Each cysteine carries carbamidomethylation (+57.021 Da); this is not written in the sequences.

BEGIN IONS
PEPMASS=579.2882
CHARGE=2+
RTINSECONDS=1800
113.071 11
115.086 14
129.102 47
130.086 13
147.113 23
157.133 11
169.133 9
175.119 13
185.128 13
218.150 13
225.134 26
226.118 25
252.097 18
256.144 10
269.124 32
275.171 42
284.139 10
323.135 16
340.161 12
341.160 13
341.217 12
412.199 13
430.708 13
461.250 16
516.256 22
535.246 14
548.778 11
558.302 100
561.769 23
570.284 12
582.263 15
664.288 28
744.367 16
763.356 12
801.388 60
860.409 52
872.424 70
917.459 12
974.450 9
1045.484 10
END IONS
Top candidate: QR(cit)AGGEPWGAK
Chance of being right: 0.85
Alternatives: Q(deam)RAGGEPWGAK (0.15)
These differ only in where the modification sits.
Calculated mass: 1156.5625 Da; Mass error: -0.6 ppm; Intensity explained: 58%; Bonds covered: 8 of 10; From protein: Cell cycle and apoptosis regulator protein 2 (CCAR2, Q8N163); Position in protein: 205-215; Protein's organism: Homo sapiens; Precursor neutral mass: 1156.562 Da
Ion assignments under the best match:
- 147.113: y(1)
- 218.150: y(2)
- 275.171: y(3)
- 461.250: y(4)
- 558.302: y(5)
- 744.367: y(7)
- 801.388: y(8)
- 872.424: y(9)
- 129.102: y(1)-H2O
- 130.086: y(1)-NH3
- 269.124: b(2)-NH3
- 340.161: b(3)-NH3
- 582.263: b(6)-H2O
- 570.284: p-H2O++
- 256.144: PW-CO internal
- 284.139: PW internal
- 341.160: PWG internal
- 412.199: PWGA internal

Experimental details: The biological source of the sample is Homo sapiens. Sample details: clinical group: histologically normal; time: adult; material: retina; extract: basic reversed-phase peptide fractionation; method: basic reversed-phase fractionation, LTQ Orbitrap Elite; fraction: 19. Enzyme: trypsin. MS/MS fragmentation: HCD.